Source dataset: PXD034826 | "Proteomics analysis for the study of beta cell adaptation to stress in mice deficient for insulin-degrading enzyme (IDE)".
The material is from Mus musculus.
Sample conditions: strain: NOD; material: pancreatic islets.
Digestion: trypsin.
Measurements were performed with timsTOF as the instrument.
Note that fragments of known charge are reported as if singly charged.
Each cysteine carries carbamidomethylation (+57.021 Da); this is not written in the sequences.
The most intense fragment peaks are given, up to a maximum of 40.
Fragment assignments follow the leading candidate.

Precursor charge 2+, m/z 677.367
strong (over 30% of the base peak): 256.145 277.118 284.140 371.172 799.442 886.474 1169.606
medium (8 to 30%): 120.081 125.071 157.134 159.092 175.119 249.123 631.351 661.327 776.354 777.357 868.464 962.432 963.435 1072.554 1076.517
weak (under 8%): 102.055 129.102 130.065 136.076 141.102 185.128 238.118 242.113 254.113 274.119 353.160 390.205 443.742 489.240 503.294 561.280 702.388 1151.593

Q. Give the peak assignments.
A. 157.134 = a2; 159.092 = Imm-W; 175.119 = y1; 185.128 = b2; 256.145 = int PW-28; 274.119 = int WS; 284.140 = int PW; 353.160 = int PWS-18; 371.172 = int PWS; 390.205 = y3; 443.742 = y8(2+); 503.294 = y4; 631.351 = y5; 702.388 = y6; 799.442 = y7; 868.464 = y8-18; 886.474 = y8; 1072.554 = y9; 1151.593 = y10-18; 1169.606 = y10

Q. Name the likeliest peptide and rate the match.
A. ALPWSPAQINTR
Probability: 0.99
Other possibilities: -

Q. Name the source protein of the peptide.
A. Pancreatic triacylglycerol lipase (Pnlip, Q6P8U6), residues 43 to 54 (other genes whose proteins hold it: 1).

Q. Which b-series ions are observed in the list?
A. b2.